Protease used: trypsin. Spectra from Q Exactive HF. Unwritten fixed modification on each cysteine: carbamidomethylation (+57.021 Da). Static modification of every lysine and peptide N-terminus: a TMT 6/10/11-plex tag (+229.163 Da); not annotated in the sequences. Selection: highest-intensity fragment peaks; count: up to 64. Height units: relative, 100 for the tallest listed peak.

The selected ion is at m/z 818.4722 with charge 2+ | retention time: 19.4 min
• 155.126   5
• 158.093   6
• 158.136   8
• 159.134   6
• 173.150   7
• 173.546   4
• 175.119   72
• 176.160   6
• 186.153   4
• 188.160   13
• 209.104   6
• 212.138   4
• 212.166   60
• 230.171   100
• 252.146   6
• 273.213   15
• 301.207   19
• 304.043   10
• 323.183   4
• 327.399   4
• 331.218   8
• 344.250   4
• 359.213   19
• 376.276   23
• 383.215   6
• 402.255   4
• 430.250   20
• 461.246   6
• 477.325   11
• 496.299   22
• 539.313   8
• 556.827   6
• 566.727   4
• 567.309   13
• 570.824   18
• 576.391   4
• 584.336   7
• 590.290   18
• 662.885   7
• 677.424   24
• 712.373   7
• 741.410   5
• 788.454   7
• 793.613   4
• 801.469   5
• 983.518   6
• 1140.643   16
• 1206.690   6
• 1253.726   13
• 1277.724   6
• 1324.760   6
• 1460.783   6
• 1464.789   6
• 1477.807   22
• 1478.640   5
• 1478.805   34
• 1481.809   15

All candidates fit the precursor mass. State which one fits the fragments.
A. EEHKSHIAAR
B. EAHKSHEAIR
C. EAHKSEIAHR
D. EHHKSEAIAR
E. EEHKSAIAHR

C - EAHKSEIAHR.

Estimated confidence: secure, 99%
What each peak is:
158.09  y1-NH3
175.12  y1
230.17  tag ion
331.22  a1
359.21  b1
383.22  y3
402.26  a2
430.25  b2
496.30  y4
539.31  a3
567.31  b3
570.82  b6 2+
662.89  b8 2+
712.37  y6
1140.64  b6
1206.69  y8
1253.73  b7
1277.72  y9
1324.76  b8